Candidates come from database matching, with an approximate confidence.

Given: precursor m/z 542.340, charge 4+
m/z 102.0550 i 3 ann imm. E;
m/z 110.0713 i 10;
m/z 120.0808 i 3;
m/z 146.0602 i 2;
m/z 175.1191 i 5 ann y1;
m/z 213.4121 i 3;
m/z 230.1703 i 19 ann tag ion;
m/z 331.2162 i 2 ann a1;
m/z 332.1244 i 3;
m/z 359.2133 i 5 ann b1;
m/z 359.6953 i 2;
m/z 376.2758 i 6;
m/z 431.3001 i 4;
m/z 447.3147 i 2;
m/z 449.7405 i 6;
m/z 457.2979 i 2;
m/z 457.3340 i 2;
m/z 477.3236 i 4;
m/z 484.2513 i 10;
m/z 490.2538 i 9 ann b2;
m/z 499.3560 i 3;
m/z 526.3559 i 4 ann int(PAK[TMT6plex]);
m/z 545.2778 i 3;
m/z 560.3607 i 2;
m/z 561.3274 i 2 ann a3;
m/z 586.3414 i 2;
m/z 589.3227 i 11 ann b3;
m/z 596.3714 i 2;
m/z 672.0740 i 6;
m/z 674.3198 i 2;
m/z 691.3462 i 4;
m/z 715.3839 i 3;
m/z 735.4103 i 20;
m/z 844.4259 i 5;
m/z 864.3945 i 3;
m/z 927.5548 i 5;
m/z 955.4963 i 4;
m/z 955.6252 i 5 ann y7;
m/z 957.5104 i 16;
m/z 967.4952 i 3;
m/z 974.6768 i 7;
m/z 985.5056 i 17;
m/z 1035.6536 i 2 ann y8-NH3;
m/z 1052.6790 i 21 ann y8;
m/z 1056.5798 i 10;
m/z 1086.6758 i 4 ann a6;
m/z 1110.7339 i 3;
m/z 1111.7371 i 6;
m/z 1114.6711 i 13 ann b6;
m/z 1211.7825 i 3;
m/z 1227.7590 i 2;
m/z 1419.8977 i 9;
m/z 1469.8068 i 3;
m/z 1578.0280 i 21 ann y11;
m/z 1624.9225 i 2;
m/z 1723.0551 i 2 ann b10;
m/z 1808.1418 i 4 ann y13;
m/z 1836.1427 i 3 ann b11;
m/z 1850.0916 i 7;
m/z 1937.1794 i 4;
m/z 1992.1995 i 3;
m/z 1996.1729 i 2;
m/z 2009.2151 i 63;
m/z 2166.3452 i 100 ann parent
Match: [TMT6plex]-EMVPAK[TMT6plex]PPK[TMT6plex]GLVGR, 99%
Mods: a TMT 6/10/11-plex tag on the N-terminus, a TMT 6/10/11-plex tag on K6 and a TMT 6/10/11-plex tag on K9; Monoisotopic mass: 2165.3327 Da; Bond coverage: 8 of 13; Taxon: Homo sapiens; Order taken from the database: P4-K6, P8-G10, V12-G13

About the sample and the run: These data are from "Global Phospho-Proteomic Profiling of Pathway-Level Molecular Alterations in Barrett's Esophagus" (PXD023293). The sample derives from Homo sapiens. Sample details: material: esophageal biopsy; multiplexed: Barrett's esophagus, paired adjacent normal and non-Barrett's control biopsies. Proteins were proteolysed with trypsin. The mass spectrometer used for acquisition was Q Exactive HF-X. Fragment peaks have been charge-reduced to 1+ wherever their charge could be determined.